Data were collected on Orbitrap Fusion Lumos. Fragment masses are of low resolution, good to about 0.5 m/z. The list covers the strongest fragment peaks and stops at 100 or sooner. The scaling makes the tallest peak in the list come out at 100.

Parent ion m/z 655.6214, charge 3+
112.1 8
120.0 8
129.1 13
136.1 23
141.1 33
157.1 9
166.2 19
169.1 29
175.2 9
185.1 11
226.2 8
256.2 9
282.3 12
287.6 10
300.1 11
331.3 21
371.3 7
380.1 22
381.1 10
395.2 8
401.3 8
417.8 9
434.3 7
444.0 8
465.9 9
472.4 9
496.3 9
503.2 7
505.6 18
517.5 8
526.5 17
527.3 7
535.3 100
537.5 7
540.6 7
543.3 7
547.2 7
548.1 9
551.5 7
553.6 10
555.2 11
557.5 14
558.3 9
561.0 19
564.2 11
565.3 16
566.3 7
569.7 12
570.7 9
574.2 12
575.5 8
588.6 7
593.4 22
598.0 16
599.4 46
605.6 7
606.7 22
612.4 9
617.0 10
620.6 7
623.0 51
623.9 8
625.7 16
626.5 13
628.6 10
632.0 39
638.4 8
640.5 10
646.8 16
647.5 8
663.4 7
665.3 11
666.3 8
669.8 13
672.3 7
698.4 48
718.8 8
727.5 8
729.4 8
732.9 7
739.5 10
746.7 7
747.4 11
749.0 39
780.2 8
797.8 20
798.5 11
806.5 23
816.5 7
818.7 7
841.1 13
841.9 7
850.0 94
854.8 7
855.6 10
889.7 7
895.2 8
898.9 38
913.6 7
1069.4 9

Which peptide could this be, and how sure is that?
APSDTGSLS[Phospho]PPWDQDRR
P(correct): 99%
Close rivals: none

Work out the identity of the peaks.
535.3: y8++, 850.0: y15-H3PO4++, 623.0: p-H3PO4+++, 698.4: y12-H3PO4++, 749.0: y13-H3PO4++, 632.0: y16+++, 898.9: y15++, 141.1: a2, 169.1: b2, 331.3: y2, 797.8: y13++, 166.2: y2++, 574.2: y4, 747.4: y12++, 855.6: y14++, 256.2: b3, 472.4: b5, 1069.4: y8, 175.2: y1, 729.4: b8, 718.8: y11++, 672.3: y5-NH3, 371.3: b4

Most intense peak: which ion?
The m/z 535.3 peak is y8++, meaning the last 8 residues (PPWDQDRR), charge 2+.